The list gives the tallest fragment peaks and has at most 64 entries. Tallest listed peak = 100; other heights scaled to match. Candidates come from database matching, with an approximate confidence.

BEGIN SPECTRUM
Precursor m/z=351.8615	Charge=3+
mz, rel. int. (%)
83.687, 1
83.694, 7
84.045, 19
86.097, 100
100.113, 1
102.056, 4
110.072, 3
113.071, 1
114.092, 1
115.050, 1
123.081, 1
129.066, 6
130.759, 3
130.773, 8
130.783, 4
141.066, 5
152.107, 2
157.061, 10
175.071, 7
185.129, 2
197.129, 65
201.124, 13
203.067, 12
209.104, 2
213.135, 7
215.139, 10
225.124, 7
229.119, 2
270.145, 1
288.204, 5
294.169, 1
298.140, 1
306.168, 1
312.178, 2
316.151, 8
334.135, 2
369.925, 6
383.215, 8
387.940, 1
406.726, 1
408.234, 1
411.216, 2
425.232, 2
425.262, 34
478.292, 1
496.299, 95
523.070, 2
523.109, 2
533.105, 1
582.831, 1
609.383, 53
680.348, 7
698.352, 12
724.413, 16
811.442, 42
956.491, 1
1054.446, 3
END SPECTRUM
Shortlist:
1. ELSDIAHRI: highly likely, 85%
Modified residues: none
Cleavages seen: 6 of 8
Residues whose order the peaks leave open: E1-L2, R8-I9
Ions assigned: 84.045 Imm-E-H2O | 86.097 Imm-L/I | 102.056 a1 | 110.072 Imm-H | 114.092 y1-H2O | 175.071 SD-CO internal | 185.129 IA internal | 201.124 LS internal | 203.067 SD internal | 209.104 AH internal | 213.135 y3++ | 215.139 a2 | 225.124 b2-H2O | 229.119 DI internal | 288.204 y2 | 294.169 HR internal | 298.140 LSD-H2O internal | 316.151 LSD internal | 408.234 y3-NH3 | 425.262 y3 | 478.292 y4-H2O | 496.299 y4 | 609.383 y5 | 724.413 y6 | 811.442 y7

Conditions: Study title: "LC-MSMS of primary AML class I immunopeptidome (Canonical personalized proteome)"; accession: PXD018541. Sample organism: Homo sapiens. The sample: material: leukemic blasts; clinical group: acute myeloid leukemia; extract: MHC class I peptides. The peptides were analyzed without enzymatic digestion. The mass spectrometer was Q Exactive HF.